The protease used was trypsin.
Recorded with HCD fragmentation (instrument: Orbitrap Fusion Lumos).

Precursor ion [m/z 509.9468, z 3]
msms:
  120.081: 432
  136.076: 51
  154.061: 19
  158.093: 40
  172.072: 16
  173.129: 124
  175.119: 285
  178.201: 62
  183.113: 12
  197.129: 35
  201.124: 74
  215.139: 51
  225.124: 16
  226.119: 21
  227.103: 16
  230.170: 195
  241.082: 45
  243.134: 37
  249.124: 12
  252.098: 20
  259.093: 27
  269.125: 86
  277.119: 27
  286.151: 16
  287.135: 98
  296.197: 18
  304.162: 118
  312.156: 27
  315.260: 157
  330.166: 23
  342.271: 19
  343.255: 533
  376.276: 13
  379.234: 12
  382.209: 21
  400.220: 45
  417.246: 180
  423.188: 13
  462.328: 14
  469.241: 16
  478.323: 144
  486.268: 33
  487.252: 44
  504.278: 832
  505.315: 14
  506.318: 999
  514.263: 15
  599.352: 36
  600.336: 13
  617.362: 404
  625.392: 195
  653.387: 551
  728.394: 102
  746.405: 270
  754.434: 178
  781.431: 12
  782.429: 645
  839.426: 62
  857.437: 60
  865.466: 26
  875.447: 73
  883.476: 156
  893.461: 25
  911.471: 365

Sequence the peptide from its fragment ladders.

Precursor neutral mass is 1526.819 Da (m/z 509.9468, charge state 3+).

y series, reading in from the C-terminus, initial value water plus a proton (19.018):
y1 175.119: +156.101 = R
y2 304.162: +129.043 = E
y3 417.246: +113.084 = L/I
y4 504.278: +87.032 = S
y5 617.362: +113.084 = L/I
y6 746.405: +129.043 = E
y7 875.447: +129.042 = E
Between the last y ion and the whole peptide (MH+): 652.38 = an unassigned stretch

Take a proton (1.007) as the start and read the b series from the N-terminus:
b1 343.255: +342.248 = L/I with the terminal +229.16
b2 506.318: +163.063 = Y
b3 653.387: +147.069 = F
b4 782.429: +129.042 = E
b5 911.471: +129.042 = E

Answer: the peptide is (tmt)-LYFEELSLER, with calculated mass 1526.818 Da. The masses do not tell L from I, so that choice is not read from the ladders.

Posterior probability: 99%
Identified fragments: y1 = 175.119, y2 = 304.162, y3 = 417.246, y4 = 504.278, y5 = 617.362, y6 = 746.405, y7 = 875.447, b1 = 343.255, b2 = 506.318, b3 = 653.387, b4 = 782.429, b5 = 911.471, y1-NH3 = 158.093, y2-H2O = 286.151, y2-NH3 = 287.135, y3-NH3 = 400.220, y4-H2O = 486.268, y4-NH3 = 487.252, y5-H2O = 599.352, y5-NH3 = 600.336, y6-H2O = 728.394, y7-H2O = 857.437, b5-H2O = 893.461, a1 = 315.260, a2 = 478.323, a3 = 625.392, a4 = 754.434, a5 = 883.476, int(LS-CO) = 173.129, int(LS-H2O) = 183.113, int(LS) = 201.124, int(EL-CO) = 215.139, int(EL-H2O) = 225.124, int(EE-H2O) = 241.082, int(EL) = 243.134, int(FE-CO) = 249.124, int(EE) = 259.093, int(FE) = 277.119, int(ELS-H2O) = 312.156, int(ELS) = 330.166, F immonium = 120.081, Y immonium = 136.076, whole tag = 230.170